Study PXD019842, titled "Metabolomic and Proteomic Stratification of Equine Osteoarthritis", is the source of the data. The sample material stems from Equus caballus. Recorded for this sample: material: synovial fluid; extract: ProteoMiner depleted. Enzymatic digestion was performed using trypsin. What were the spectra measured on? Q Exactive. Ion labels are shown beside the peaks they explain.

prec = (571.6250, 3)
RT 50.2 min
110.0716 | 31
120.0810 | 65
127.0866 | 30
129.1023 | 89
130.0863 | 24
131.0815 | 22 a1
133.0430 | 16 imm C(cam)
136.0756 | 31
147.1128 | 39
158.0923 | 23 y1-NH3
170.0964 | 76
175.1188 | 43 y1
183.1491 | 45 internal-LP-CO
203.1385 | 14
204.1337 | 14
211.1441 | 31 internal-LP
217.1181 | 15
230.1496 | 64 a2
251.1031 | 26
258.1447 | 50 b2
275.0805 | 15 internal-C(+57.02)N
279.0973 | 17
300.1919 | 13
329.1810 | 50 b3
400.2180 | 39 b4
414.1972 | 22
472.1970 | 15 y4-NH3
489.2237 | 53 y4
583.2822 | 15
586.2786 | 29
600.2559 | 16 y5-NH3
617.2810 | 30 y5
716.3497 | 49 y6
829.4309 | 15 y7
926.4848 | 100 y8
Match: (+57.02)-TVAAC(+57.02)NLPIVQGPC(+57.02)R
Conf.: 0.75